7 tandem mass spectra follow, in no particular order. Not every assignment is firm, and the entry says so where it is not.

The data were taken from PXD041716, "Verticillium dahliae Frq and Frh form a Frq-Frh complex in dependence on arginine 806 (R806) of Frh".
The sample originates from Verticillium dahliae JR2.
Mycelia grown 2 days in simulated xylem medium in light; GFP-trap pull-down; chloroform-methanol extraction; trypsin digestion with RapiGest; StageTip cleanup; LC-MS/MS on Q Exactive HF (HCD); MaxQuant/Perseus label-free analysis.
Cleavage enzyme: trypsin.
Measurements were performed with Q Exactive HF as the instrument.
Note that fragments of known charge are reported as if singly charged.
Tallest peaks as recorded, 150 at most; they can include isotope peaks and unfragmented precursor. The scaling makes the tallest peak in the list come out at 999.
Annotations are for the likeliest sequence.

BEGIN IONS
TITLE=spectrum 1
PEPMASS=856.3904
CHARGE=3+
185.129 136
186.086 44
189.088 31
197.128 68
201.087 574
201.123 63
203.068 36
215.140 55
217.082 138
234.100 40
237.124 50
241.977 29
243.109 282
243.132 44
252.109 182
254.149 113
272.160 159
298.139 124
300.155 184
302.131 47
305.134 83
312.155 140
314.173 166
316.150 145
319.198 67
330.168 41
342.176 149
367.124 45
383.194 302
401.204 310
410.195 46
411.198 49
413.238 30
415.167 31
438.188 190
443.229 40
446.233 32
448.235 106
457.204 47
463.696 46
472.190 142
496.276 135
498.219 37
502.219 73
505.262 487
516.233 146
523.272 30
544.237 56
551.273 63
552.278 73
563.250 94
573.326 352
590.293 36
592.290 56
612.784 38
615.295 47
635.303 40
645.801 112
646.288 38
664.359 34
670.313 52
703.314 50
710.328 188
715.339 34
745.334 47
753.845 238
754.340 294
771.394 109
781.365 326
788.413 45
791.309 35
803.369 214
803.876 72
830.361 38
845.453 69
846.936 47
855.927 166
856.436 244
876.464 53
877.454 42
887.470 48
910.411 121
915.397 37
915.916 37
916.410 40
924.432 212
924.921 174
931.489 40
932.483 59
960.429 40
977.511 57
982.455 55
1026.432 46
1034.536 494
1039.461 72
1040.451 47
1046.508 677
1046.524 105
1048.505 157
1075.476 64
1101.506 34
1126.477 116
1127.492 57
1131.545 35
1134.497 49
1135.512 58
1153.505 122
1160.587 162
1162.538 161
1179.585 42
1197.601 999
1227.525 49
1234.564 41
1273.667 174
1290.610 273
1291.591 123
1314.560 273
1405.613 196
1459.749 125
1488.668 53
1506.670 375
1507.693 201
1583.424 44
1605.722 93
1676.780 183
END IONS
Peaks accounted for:
448.235,y3
563.250,y4
670.313,b11^2
710.328,y5
781.365,y6
910.411,y7
924.432,b7
1039.461,b8
1126.477,y9
1135.512,b9-18
1153.505,b9
1227.525,y10
1234.564,b10-18
1314.560,y11
Possible sequences:
1. LPHEFHYDNVSTSEEAFDC(cam)IR selected as M+1 [90%]

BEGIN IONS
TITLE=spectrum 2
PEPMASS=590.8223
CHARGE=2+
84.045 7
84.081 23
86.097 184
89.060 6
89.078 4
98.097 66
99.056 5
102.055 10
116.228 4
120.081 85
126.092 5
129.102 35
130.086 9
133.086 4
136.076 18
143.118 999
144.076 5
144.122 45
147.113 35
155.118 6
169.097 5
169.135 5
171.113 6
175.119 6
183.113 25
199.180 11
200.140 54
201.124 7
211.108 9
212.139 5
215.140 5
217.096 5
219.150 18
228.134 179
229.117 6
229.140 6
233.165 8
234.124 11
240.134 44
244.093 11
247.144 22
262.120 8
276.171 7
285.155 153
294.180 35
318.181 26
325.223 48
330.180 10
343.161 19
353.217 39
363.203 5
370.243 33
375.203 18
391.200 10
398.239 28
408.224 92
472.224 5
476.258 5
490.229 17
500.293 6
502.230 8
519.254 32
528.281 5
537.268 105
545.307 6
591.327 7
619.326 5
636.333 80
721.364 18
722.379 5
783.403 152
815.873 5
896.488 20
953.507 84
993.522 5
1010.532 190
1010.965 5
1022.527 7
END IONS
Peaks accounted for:
84.045,Imm-E-18
84.081,Imm-K-17
86.097,Imm-L/I
102.055,Imm-E
120.081,Imm-F
129.102,y1-18
130.086,y1-17
143.118,a1
144.122,a1+i
147.113,y1
171.113,b1
200.140,a2
201.124,internal-VE-28
211.108,internal-VE-18
219.150,internal-FV-28
228.134,b2
229.117,internal-VE
229.140,b2+i
234.124,internal-NF-28
244.093,internal-EN
247.144,internal-FV
262.120,internal-NF
276.171,y2-18
285.155,b3
294.180,y2
318.181,internal-GLF
343.161,internal-VEN
370.243,a4
375.203,internal-GGLF
391.200,y3-17
398.239,b4
408.224,y3
490.229,internal-FVEN
519.254,y4-18
537.268,y4
545.307,b5
636.333,y5
783.403,y6
896.488,y7
953.507,y8
1010.532,y9
Possible sequences:
1. (cam)-LGGLFVENFK [85%]

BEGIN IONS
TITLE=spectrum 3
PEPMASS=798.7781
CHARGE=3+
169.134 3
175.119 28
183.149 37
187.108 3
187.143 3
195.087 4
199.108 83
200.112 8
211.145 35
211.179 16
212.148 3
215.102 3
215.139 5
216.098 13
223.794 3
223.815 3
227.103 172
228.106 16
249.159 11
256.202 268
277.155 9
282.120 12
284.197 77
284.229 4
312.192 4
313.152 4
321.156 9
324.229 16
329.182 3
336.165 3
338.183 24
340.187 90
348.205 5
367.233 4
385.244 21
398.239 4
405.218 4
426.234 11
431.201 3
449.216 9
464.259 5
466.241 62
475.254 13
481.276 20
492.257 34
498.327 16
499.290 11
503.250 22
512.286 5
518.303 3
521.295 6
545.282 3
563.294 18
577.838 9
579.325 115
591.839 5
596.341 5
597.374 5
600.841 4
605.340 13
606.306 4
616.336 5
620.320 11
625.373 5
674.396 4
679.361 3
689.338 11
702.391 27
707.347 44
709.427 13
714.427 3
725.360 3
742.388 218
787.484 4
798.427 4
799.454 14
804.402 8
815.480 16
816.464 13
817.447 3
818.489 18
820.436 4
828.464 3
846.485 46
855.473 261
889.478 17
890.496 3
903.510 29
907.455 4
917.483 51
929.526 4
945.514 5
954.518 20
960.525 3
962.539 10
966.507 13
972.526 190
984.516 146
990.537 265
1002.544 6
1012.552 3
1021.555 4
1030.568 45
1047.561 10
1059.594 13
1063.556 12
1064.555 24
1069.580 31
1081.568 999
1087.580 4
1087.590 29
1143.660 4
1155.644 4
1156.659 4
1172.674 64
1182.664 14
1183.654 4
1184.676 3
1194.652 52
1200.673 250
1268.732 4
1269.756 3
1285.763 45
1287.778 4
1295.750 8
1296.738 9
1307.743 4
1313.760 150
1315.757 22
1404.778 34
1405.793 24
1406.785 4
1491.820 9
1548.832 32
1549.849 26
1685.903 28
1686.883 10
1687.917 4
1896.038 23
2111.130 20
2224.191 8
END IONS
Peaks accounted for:
175.119,y1
183.149,internal-PL-28
187.143,internal-LT-28
195.087,internal-HG
199.108,internal-PE-28
200.112,internal-PE-28+i
211.145,internal-PL
212.148,internal-PL+i
215.139,internal-LT
216.098,internal-TN
227.103,internal-PE
228.106,internal-PE+i
249.159,internal-LY-28
256.202,a2
277.155,internal-LY
282.120,internal-HGS
284.197,b2
313.152,internal-TNP
321.156,y2-17
324.229,internal-PLL
329.182,internal-LTN
338.183,y2
340.187,internal-LPE
348.205,internal-PLH
367.233,b3-18
385.244,b3
426.234,internal-LTNP
449.216,y3-17
466.241,y3
481.276,b4-18
492.257,internal-PLHGS
499.290,b4
503.250,internal-PELY
579.325,y4
591.839,b11-18^2
596.341,b5
600.841,b11^2
616.336,internal-PELYL
709.427,b6
725.360,y5-17
742.388,y5
818.489,a7
846.485,b7
855.473,y6
903.510,b8
962.539,a9
966.507,y7-18
972.526,b9-18
984.516,y7
990.537,b9
1047.561,y18-17^2
1059.594,a10
1063.556,y8-18
1069.580,b10-18
1081.568,y8
1087.590,b10
1172.674,a11
1182.664,b11-18
1194.652,y9
1200.673,b11
1285.763,a12
1295.750,b12-18
1296.738,b12-17
1307.743,y10
1313.760,b12
1404.778,y11
1405.793,y11+i
1406.785,y11+2i
1491.820,y12
1548.832,y13
1685.903,y14
1896.038,y16
2111.130,y18
Possible sequences:
1. (cam)-LLTNPLHGSPLLPELYLQYR [70%]

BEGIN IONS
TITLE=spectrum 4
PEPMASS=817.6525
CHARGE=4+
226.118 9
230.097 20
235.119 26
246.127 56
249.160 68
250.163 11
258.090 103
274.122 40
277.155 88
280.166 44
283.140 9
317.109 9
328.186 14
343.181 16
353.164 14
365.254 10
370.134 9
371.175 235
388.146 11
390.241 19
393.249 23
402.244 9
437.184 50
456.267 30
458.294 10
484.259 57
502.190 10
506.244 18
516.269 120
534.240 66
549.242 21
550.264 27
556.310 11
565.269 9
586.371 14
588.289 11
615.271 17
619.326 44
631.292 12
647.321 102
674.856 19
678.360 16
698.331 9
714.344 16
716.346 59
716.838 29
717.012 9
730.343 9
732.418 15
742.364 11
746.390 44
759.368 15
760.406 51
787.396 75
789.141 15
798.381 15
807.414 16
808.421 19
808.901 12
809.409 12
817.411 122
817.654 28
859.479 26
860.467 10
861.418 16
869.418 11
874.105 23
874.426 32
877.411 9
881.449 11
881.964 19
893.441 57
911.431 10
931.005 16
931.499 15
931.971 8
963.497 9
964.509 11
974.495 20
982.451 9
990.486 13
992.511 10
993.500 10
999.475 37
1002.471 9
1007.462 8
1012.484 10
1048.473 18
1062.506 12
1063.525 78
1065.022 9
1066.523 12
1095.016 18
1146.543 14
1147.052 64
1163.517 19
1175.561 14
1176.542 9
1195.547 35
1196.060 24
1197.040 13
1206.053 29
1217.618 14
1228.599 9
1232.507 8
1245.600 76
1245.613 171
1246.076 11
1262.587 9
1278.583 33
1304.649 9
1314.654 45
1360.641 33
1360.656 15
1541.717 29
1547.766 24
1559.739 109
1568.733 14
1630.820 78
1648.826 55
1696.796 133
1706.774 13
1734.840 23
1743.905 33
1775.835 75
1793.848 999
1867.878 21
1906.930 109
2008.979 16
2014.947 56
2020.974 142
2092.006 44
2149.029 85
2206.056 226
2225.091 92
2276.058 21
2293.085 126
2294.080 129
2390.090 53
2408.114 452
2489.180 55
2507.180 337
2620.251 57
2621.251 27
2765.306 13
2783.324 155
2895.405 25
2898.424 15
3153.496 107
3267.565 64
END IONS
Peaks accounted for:
230.097,internal-PC(cam)-28
235.119,internal-PH
246.127,internal-C(cam)I-28
249.160,internal-IY-28
250.163,internal-IY-28+i
258.090,internal-PC(cam)
274.122,internal-C(cam)I
277.155,internal-IY
317.109,internal-DSGG
328.186,internal-LVD
343.181,a3
353.164,b3-18
371.175,b3
390.241,internal-IYL
437.184,internal-C(cam)IY
456.267,a4
484.259,b4
516.269,y4
534.240,internal-PC(cam)IY
549.242,internal-PHQAD
619.326,a5
631.292,y5
647.321,b5
716.346,y12^2
717.012,y19^3
746.390,internal-PC(cam)IYLV
760.406,b6
787.396,y6
859.479,b7
974.495,b8
982.451,y8-17
999.475,y8
1012.484,b27^3
1095.016,y20-17^2
1146.543,y9
1147.052,y21^2
1195.547,y22-18^2
1228.599,b12-18
1245.613,y10
1360.641,y11
1360.656,b13
1541.717,y13-18
1559.739,y13
1568.733,y28-17^2
1696.796,y14
1775.835,y15-18
1793.848,y15
2020.974,y17
2092.006,y18
2149.029,y19
2206.056,y20
2276.058,y21-17
2293.085,y21
2294.080,y21+i
2390.090,y22-18
2408.114,y22
2489.180,y23-18
2507.180,y23
2620.251,y24
2621.251,y24+i
2765.306,y25-18
2783.324,y25
3153.496,y28
Possible sequences:
1. LPC(cam)IYLVDSGGANLPHQADVFPDRDHFGR selected as M+1 [99%]

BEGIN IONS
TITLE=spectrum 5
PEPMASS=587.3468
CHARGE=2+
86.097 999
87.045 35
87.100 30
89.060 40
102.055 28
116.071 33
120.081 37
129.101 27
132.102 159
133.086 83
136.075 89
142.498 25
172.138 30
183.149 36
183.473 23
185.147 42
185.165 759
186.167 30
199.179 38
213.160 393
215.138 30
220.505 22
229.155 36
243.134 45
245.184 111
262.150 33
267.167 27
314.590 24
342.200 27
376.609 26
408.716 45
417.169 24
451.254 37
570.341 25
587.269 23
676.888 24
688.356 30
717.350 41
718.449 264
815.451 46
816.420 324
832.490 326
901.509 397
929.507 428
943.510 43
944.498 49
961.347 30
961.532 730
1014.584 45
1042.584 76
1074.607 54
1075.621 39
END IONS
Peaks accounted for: nothing assigned
Possible sequences: no peptide assigned

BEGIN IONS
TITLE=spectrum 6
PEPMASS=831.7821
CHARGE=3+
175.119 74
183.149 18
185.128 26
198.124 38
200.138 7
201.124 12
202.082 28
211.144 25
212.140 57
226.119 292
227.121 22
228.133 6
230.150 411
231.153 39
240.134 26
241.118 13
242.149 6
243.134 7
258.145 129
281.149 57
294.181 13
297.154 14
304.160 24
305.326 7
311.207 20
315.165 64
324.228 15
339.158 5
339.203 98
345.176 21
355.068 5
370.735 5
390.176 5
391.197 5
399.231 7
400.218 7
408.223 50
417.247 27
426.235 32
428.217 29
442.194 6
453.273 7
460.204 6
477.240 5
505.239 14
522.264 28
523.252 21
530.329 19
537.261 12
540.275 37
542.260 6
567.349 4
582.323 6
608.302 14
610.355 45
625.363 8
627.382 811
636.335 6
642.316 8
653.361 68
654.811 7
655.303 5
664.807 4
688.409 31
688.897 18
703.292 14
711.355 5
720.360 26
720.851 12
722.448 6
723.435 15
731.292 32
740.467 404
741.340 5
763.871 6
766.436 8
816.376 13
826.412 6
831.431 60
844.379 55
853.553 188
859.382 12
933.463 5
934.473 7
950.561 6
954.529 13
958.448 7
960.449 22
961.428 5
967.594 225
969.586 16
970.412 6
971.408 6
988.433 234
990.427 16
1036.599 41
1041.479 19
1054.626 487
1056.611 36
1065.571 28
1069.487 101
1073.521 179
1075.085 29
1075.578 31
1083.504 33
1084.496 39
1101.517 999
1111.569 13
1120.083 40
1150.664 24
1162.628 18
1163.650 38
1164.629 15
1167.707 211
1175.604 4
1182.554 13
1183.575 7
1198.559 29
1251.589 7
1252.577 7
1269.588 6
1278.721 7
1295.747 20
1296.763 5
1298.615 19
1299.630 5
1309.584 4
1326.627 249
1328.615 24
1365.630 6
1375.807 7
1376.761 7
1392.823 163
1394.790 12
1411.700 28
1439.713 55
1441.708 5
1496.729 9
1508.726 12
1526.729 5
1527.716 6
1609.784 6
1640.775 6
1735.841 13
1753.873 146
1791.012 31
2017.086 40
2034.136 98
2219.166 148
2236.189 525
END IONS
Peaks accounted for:
175.119,y1
183.149,internal-LP-28
198.124,internal-PQ-28
200.138,internal-NL-28
201.124,internal-LS
202.082,internal-SN
211.144,internal-LP
226.119,internal-PQ
227.121,internal-PQ+i
228.133,internal-NL
230.150,a2
231.153,a2+i
240.134,b2-18
242.149,internal-QI
243.134,internal-EL
258.145,b2
297.154,internal-ISN-18
304.160,y2
315.165,internal-ISN
324.228,internal-LLP
339.203,internal-LPQ
345.176,b3
370.735,y6^2
399.231,y3-18
400.218,y3-17
417.247,y3
426.235,internal-PQIS
442.194,b4-18
453.273,internal-PLLE
460.204,b4
530.329,y4
540.275,internal-PQISN
542.260,b9-18^2
610.355,y5-17
627.382,y5
653.361,internal-PQISNL
654.811,b11-18^2
655.303,b11-17^2
703.292,b6
711.355,b12-18^2
720.360,b12^2
723.435,y6-17
740.467,y6
763.871,b13^2
853.553,y7
950.561,y8-17
967.594,y8
971.408,b8-17
988.433,b8
1054.626,y9
1073.521,a9
1075.085,y18^2
1075.578,y18^2+i
1083.504,b9-18
1084.496,b9-17
1101.517,b9
1167.707,y10
1198.559,b10
1326.627,b11
1375.807,y12-17
1392.823,y12
1439.713,b12
1508.726,b13-18
1640.775,b14
1753.873,b15
2034.136,y17
2219.166,y19-17
2236.189,y19
Possible sequences:
1. (cam)-SLSDQDRELPQISNLLPLLER [55%]

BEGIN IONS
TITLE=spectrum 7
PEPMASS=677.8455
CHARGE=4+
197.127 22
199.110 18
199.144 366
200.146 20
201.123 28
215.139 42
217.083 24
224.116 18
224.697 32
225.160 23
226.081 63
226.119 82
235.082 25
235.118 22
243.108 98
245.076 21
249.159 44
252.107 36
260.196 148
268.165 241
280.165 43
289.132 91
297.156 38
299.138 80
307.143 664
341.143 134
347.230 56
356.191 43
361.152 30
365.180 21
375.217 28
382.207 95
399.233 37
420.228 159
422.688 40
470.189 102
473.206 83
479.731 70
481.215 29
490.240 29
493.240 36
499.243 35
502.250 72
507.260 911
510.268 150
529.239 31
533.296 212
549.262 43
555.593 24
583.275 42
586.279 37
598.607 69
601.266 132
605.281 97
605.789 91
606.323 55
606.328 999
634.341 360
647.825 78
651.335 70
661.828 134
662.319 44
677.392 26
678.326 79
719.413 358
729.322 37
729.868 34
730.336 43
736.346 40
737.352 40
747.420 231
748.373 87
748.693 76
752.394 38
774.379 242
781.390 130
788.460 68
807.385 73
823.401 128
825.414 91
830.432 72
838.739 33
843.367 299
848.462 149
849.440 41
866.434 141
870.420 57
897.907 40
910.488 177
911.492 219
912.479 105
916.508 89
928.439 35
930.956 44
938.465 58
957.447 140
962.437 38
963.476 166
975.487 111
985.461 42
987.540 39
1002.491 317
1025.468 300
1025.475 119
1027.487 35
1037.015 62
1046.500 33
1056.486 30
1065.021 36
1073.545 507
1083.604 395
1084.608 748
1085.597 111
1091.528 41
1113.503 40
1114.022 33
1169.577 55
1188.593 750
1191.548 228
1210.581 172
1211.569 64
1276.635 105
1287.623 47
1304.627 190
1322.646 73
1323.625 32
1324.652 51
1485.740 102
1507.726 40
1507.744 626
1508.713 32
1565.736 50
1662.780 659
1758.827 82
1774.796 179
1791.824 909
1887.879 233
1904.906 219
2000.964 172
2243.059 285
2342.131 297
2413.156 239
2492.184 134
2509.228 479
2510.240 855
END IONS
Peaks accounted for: nothing assigned
Possible sequences: no confident match